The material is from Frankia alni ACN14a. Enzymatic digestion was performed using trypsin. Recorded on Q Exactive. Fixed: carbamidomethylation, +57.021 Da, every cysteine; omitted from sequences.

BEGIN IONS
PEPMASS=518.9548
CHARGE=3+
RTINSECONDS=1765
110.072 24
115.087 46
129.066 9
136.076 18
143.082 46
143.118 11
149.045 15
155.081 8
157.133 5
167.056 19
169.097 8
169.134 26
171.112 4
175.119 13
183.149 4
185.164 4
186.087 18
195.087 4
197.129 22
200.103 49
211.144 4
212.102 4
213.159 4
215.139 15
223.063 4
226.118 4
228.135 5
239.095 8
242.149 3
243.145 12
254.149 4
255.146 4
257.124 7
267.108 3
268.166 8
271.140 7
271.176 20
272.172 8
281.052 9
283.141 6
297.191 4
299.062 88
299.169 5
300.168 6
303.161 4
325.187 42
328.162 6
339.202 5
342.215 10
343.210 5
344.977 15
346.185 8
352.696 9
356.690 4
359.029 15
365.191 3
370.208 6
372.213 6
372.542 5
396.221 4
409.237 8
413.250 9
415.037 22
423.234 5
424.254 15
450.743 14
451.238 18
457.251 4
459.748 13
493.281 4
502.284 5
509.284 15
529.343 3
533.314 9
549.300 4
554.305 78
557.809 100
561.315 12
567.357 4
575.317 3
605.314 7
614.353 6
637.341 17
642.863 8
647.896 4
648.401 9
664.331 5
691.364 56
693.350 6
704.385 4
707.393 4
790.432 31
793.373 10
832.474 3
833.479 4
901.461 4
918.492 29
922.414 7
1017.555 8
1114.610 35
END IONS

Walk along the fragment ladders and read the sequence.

The precursor has m/z 518.9548 and charge 3+, which gives a neutral mass of 1553.843 Da.

The y ladder begins at 19.018 (water plus a proton) and is read from the C-terminus:
y1 175.119: +156.101 = R
y2 272.172: +97.053 = P
y3 343.210: +71.038 = A
y4 457.251: +114.041 = N
y5 554.305: +97.054 = P
y6 691.364: +137.059 = H
y7 790.432: +99.068 = V
y8 918.492: +128.060 = Q
y9 1017.555: +99.063 = V
y10 1114.610: +97.055 = P
Mass difference, last y ion to MH+: 440.24 = a stretch that the mass alone does not identify

Beginning at a proton (1.007), read the b ions from the N-terminus:
b2 143.082: +142.075 = maybe A + A
b3 200.103: +57.021 = G
b4 271.140: +71.037 = A
b5 328.162: +57.022 = G

The complement of y 1114.610 lies 113.09 from b 328.162: L/I

So far the sequence reads [142.075]GAGLPVQVHPNAPR, with masses in place of the unread parts. Leu and Ile weigh the same, so both are written L.

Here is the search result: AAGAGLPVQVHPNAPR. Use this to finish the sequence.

The gap of 142.075 is AA, calculated 142.074.
Its calculated mass is 1553.843 Da, and the precursor gives 1553.843.

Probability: 0.99
Ion assignments: 557.809 y10++; 554.305 y5; 691.364 y6; 200.103 b3; 143.082 b2; 115.087 a2; 325.187 internal-PVQ; 1114.610 y10; 790.432 y7; 918.492 y8; 169.134 internal-PV-CO; 110.072 H immonium; 197.129 internal-PV; 451.238 y8-NH3++; 186.087 internal-NA; 424.254 internal-PVQV; 509.284 y9++; 175.119 y1; 459.748 y8++; 561.315 internal-PVQVH; 243.145 a4; 143.118 internal-GL-CO; 129.066 internal-AG; 1017.555 y9; 346.185 y6++; 272.172 y2; 268.166 internal-GLP; 642.863 y12++; 169.097 internal-AP; 257.124 internal-AGAG; 271.140 b4; 614.353 y11++; 283.141 internal-PNA; 300.168 a5; 328.162 b5; 228.135 internal-VQ; 299.169 internal-GAGL; 339.202 internal-AGLP; 423.234 b6-H2O; 343.210 y3; 211.144 internal-LP; 171.112 internal-GL; 183.149 internal-LP-CO; 901.461 y8-NH3; 457.251 y4; 212.102 internal-PN; 549.300 y10-NH3++; 255.146 y2-NH3; 242.149 internal-AGL; 365.191 internal-QVH